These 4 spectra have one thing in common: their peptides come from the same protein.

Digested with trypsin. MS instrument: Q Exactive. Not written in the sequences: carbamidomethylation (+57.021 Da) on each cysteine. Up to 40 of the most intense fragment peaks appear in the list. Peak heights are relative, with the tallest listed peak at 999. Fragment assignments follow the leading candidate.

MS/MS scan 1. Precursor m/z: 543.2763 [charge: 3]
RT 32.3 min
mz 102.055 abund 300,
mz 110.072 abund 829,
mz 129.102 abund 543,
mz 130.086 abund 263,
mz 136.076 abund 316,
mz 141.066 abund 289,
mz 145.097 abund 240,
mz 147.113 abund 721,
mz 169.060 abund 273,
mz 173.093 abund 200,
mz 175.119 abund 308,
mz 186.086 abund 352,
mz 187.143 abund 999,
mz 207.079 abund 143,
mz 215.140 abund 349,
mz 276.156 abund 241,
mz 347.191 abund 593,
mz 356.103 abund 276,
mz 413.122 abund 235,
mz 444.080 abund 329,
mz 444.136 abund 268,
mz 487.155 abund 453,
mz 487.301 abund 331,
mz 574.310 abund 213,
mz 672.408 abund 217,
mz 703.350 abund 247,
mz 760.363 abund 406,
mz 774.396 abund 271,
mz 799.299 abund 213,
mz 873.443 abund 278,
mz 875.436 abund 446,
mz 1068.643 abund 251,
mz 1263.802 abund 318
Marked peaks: 147.11 y1 +K; 276.16 y2 +E; 347.19 y3 +A; 574.31 y5 +NI; 703.35 y6 +E; 774.40 y7 +A; 875.44 y8 +T; 186.09 b2 +AN; 129.10 y1-H2O; 130.09 y1-NH3; 169.06 b2-NH3; 102.06 immonium E; 110.07 immonium H
Interpretation: ANIHM[Oxidation]GITAENIAEK, 0.99

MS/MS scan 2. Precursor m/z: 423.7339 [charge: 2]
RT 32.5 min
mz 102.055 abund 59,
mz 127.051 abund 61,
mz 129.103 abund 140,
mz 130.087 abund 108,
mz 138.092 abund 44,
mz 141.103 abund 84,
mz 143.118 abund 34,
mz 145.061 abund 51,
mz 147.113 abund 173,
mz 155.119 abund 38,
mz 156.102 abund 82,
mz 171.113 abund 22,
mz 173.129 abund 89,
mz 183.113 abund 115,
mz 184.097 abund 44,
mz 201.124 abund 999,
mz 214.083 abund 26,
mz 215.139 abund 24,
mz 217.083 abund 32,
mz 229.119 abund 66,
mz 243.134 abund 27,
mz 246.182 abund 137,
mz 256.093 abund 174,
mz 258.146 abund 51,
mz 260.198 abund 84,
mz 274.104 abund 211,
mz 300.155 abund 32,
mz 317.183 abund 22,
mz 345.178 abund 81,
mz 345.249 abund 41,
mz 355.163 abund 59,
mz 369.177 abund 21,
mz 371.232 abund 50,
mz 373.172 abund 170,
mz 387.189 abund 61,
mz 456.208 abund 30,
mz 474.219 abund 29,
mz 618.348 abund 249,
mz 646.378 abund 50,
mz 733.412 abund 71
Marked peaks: 147.11 y1 +K; 246.18 y2 +V; 345.25 y3 +V; 618.35 y6 +GSE; 229.12 b2 +DL; 373.17 b4 +GS; 129.10 y1-H2O; 130.09 y1-NH3; 355.16 b4-H2O; 201.12 a2; 258.15 a3; 345.18 a4; 127.05 internal-GS-H2O; 143.12 internal-LG-CO; 145.06 internal-GS; 171.11 internal-LG; 217.08 internal-SE; 256.09 internal-GSE-H2O; 274.10 internal-GSE; 387.19 internal-LGSE; 102.06 immonium E
Interpretation: DLGSEVVK, 0.99

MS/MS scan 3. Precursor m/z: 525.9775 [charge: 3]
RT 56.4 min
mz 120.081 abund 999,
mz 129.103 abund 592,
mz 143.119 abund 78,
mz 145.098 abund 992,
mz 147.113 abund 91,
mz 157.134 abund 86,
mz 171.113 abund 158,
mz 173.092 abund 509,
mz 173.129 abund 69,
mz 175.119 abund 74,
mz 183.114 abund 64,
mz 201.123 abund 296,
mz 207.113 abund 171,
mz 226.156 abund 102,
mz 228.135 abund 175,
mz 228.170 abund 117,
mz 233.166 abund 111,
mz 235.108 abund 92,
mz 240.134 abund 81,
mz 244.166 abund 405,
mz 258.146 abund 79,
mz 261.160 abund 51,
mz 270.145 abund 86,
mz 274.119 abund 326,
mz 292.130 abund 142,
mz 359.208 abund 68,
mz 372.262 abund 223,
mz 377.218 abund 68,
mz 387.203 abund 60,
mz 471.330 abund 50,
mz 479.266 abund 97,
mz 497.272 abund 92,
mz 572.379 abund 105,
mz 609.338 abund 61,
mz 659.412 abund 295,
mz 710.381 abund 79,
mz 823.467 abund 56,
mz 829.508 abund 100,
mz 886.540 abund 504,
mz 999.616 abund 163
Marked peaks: 147.11 y1 +K; 244.17 y2 +P; 372.26 y3 +K; 471.33 y4 +V; 572.38 y5 +T; 659.41 y6 +S; 886.54 y9 +GGL; 999.62 y10 +L; 173.09 b2 +TA; 129.10 y1-H2O; 226.16 y2-H2O; 145.10 a2; 143.12 internal-IG-CO; 171.11 internal-IG; 173.13 internal-LS-CO; 183.11 internal-LS-H2O; 201.12 internal-LS; 207.11 internal-SF-CO; 228.14 internal-LGG; 228.17 internal-VK; 233.17 internal-FL-CO; 235.11 internal-SF; 240.13 internal-IGS-H2O; 258.15 internal-IGS; 261.16 internal-FL; 274.12 internal-GSF-H2O; 292.13 internal-GSF; 120.08 immonium F
Interpretation: TAIGSFLGGLSTVKPK, 0.99

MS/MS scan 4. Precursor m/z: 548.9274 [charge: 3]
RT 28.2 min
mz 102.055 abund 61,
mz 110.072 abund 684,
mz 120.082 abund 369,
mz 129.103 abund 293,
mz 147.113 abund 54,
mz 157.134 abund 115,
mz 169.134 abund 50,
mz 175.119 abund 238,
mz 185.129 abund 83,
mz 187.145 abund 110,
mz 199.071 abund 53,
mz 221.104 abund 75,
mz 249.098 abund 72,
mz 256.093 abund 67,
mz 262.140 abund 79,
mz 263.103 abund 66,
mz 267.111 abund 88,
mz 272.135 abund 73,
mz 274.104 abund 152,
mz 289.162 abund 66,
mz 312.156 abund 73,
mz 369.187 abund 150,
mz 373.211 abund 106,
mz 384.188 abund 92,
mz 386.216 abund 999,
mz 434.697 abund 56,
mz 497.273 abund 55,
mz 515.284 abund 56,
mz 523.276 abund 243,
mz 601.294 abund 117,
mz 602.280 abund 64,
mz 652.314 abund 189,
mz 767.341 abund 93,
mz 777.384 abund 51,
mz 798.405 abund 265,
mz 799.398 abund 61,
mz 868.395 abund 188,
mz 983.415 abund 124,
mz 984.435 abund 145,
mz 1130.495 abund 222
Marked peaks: 175.12 y1 +R; 289.16 y2 +N; 386.22 y3 +P; 523.28 y4 +H; 262.14 y4(2+); 652.31 y5 +E; 767.34 y6 +D; 868.40 y7 +T; 434.70 y7(2+); 983.42 y8 +D; 1130.50 y9 +F; 515.28 b5; 777.38 b7 +FD; 272.14 y2-NH3; 369.19 y3-NH3; 384.19 b4-H2O; 497.27 b5-H2O; 249.10 internal-EH-H2O; 256.09 internal-GDT-H2O; 263.10 internal-FD; 267.11 internal-EH; 274.10 internal-GDT; 102.06 immonium E; 110.07 immonium H; 120.08 immonium F
Interpretation: KGDTIFDTDEHPNR, 0.99

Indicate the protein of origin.
Acetyl-CoA C-acetyltransferase (atoB, A0A0B7GYD1, Treponema phagedenis).

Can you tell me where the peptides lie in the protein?
TAIGSFLGGLSTVKPK (14-29), DLGSEVVK (30-37), ANIHMGITAENIAEK (156-170), KGDTIFDTDEHPNR (211-224).

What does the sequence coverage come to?
Residue count: 53 covered of 404 total (13%).